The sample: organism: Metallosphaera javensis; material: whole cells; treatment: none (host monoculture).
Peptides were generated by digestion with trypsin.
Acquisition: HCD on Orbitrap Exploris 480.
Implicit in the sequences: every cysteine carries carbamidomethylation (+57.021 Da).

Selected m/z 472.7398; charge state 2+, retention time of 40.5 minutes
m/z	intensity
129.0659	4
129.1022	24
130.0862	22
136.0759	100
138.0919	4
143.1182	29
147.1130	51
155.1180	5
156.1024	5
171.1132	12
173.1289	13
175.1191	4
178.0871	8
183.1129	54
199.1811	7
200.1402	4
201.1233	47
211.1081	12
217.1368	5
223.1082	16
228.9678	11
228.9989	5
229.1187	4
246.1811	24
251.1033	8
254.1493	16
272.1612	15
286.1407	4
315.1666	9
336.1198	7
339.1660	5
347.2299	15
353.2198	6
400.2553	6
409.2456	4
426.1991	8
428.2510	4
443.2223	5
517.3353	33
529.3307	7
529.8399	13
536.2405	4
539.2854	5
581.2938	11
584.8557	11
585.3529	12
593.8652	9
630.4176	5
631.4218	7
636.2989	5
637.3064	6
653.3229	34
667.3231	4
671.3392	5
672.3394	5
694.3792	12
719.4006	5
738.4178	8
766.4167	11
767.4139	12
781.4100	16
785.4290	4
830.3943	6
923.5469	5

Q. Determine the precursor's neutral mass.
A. The m/z less the proton mass (1.00728), all multiplied by 2, is 943.465 Da.

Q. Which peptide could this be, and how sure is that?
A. YSLGDYVK 0.99

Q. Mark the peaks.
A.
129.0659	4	unknown
129.1022	24	y1-H2O
130.0862	22	y1-NH3
136.0759	100	immonium Y
138.0919	4	unknown
143.1182	29	unknown
147.1130	51	y1
155.1180	5	unknown
156.1024	5	unknown
171.1132	12	unknown
173.1289	13	unknown
175.1191	4	unknown
178.0871	8	unknown
183.1129	54	unknown
199.1811	7	unknown
200.1402	4	unknown
201.1233	47	unknown
211.1081	12	unknown
217.1368	5	unknown
223.1082	16	a2
228.9678	11	unknown
228.9989	5	unknown
229.1187	4	unknown
246.1811	24	y2
251.1033	8	b2
254.1493	16	unknown
272.1612	15	unknown
286.1407	4	int(LGD)
315.1666	9	unknown
336.1198	7	int(GDY)
339.1660	5	unknown
347.2299	15	unknown
353.2198	6	unknown
400.2553	6	unknown
409.2456	4	y3
426.1991	8	unknown
428.2510	4	unknown
443.2223	5	unknown
517.3353	33	unknown
529.3307	7	unknown
529.8399	13	unknown
536.2405	4	b5
539.2854	5	unknown
581.2938	11	y5
584.8557	11	unknown
585.3529	12	unknown
593.8652	9	unknown
630.4176	5	unknown
631.4218	7	unknown
636.2989	5	unknown
637.3064	6	unknown
653.3229	34	unknown
667.3231	4	unknown
671.3392	5	unknown
672.3394	5	unknown
694.3792	12	y6
719.4006	5	unknown
738.4178	8	unknown
766.4167	11	unknown
767.4139	12	unknown
781.4100	16	y7
785.4290	4	unknown
830.3943	6	unknown
923.5469	5	unknown

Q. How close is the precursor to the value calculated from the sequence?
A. -0.1 ppm, based on a calculated m/z of 472.7398.